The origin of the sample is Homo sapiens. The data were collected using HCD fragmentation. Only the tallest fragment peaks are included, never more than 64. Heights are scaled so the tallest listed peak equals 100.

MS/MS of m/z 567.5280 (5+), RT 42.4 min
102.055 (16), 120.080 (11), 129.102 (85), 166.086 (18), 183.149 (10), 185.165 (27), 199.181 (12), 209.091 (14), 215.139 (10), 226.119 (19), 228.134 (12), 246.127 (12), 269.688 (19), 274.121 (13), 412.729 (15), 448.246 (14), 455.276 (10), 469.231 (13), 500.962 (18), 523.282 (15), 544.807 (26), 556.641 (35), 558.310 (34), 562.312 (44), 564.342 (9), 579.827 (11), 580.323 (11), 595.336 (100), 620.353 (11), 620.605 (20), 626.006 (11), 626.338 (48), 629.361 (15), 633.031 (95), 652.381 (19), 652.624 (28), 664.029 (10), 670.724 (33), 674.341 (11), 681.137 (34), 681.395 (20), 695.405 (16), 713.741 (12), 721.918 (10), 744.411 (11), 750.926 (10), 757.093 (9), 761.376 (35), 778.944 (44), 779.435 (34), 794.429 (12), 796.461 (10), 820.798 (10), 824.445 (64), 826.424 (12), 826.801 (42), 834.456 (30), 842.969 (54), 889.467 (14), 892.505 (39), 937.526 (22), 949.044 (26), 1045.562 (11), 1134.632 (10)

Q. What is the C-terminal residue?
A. Arginine (R).

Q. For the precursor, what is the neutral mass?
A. M = (m/z − 1.00728) × 5 = 2832.604 Da.

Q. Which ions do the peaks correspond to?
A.
ion	m/z
y6	674.341
y7	761.376
y8	889.467
y10	1045.562
y10^2	523.282
y11^2	579.827
y12^2	629.361
y14^2	721.918
y15^2	778.944
y16^2	842.969
y16^3	562.312
y17^2	892.505
y17^3	595.336
y18^2	949.044
y18^3	633.031
y19^3	670.724
y20^3	713.741
y21^2	1134.632
y23^3	826.801
b2	228.134
b6	695.405
b7	824.445
b7^2	412.729
b8	937.526
y12-H2O^2	620.353
y16-NH3^2	834.456
PIEE internal	469.231
immonium E	102.055

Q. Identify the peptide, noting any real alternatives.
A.
* LNKPIEEIIVQNGKVIGVKSEGEIAR (0.99)

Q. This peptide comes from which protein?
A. Rab GDP dissociation inhibitor beta (GDI2, P50395), residues 251 to 276.

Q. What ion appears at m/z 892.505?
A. The peak at m/z 892.505 is y17^2: the last 17 residues (VQNGKVIGVKSEGEIAR), charge 2+.